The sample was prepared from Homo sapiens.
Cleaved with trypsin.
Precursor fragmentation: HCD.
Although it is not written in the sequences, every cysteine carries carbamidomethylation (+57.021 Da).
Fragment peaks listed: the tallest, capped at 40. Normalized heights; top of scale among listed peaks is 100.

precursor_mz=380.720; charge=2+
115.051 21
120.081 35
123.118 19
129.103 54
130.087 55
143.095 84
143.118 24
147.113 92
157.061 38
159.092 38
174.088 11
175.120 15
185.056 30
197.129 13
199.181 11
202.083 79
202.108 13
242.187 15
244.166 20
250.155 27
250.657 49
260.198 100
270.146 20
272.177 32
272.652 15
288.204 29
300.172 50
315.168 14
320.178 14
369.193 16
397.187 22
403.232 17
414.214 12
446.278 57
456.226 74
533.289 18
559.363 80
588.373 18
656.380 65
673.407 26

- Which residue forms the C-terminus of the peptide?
  K, lysine.

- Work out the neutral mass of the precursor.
  A neutral mass of 759.425 Da follows from (m/z − 1.00728) × 2.

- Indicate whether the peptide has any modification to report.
  No.

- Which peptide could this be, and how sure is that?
  SNLWLK 0.90

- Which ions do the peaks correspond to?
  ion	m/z
y1-H2O	129.103
y1-NH3	130.087
y1	147.113
imm(W)	159.092
a2	174.088
b2-NH3	185.056
b2	202.083
y2-H2O	242.187
y2	260.198
int(LW-CO)	272.177
int(LW)	300.172
b3	315.168
int(NLW)	414.214
y3	446.278
y4	559.363
y5-NH3	656.380
y5	673.407